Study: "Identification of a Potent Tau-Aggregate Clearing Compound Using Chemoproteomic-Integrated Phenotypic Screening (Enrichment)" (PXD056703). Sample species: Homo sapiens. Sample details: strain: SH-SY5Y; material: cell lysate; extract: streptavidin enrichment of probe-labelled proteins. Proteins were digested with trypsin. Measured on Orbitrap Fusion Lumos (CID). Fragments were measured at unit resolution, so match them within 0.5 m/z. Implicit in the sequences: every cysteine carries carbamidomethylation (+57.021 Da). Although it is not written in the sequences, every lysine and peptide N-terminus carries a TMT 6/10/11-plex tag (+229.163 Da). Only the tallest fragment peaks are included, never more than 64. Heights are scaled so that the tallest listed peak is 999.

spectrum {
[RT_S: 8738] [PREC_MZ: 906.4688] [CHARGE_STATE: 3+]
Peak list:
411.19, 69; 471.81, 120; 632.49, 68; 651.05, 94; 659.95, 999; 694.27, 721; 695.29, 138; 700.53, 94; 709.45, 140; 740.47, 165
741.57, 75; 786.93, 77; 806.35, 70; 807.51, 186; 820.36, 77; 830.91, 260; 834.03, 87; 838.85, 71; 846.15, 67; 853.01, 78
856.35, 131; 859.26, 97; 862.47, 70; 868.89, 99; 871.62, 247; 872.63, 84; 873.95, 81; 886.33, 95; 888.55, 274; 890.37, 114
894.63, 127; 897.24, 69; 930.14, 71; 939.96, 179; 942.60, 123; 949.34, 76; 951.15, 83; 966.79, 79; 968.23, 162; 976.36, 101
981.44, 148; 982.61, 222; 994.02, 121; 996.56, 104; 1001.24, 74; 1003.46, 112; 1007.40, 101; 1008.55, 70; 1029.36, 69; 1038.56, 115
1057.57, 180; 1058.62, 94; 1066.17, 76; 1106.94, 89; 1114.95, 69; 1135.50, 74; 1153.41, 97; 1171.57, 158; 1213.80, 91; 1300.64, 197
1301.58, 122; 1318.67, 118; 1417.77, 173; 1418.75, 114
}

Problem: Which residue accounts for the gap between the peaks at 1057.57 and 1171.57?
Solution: The spacing comes out at 114.00. That corresponds to asparagine (N), residue mass 114.04.

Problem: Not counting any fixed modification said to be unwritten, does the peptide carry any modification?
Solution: No, nothing to report.

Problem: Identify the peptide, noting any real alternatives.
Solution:
* LALNVMADNFVFDGSSLPADVHR (0.99)

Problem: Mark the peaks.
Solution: 411.19 y3+, 694.27 y6+, 807.51 y7+, 981.44 y9+, 1038.56 y10+, 1300.64 y12+, 651.05 y12++, 830.91 y15++, 888.55 y16++, 740.47 b5+, 871.62 b6+, 942.60 b7+, 1057.57 b8+, 1171.57 b9+, 1318.67 b10+, 1417.77 b11+, 709.45 b11++, 868.89 b14++, 1135.50 y11-H2O+, 659.95 y18+++ or b10++, 700.53 y13++ or b11-H2O++, 695.29 y6+ 13C, 741.57 b5+ 13C, 872.63 b6+ 13C, 1058.62 b8+ 13C, 1301.58 y12+ 13C, 1418.75 b11+ 13C

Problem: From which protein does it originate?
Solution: Lipid scramblase CLPTM1L (CLPTM1L, Q96KA5), residues 174 to 196.

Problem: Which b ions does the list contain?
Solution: b5, b6, b7, b8, b9, b10, b11 and b14.

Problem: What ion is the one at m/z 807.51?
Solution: The ion at m/z 807.51 is y7+, corresponding to the last 7 residues (LPADVHR), charge 1+.

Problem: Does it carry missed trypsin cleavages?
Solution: No, none.